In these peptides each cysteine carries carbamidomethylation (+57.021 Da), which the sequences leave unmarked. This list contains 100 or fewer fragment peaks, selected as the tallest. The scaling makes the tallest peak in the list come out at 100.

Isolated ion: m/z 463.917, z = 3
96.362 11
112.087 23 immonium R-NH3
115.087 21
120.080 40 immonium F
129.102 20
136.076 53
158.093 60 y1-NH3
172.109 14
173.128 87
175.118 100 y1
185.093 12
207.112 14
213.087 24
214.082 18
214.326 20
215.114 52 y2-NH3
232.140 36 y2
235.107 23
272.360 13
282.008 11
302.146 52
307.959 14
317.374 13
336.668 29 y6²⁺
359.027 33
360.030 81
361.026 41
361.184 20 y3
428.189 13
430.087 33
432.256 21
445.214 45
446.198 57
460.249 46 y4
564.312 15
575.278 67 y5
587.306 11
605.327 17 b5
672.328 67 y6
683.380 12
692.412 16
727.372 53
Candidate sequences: {"KIEFSLPDVEGR": "99%"}
Mods: none
Molecular formula: C62H100N16O20
Calculated monoisotopic mass: 1388.7300 Da
Matched intensity: 40%
Bonds covered: 7 of 11
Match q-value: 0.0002
Source protein: 26S proteasome regulatory subunit 7 homolog (ASPBRDRAFT_168694, A0A1L9UVK0)
Taxon: Aspergillus brasiliensis
Residues the ladder does not order: K1-S5

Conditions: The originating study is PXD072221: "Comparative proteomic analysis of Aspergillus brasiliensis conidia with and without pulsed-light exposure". The sample comes from Aspergillus brasiliensis CBS 101740. Sample conditions: strain: CBS 101740; material: conidia; treatment: pulsed light; dose: 1.24 J/cm2. enzyme=trypsin. The instrument used was Q Exactive HF.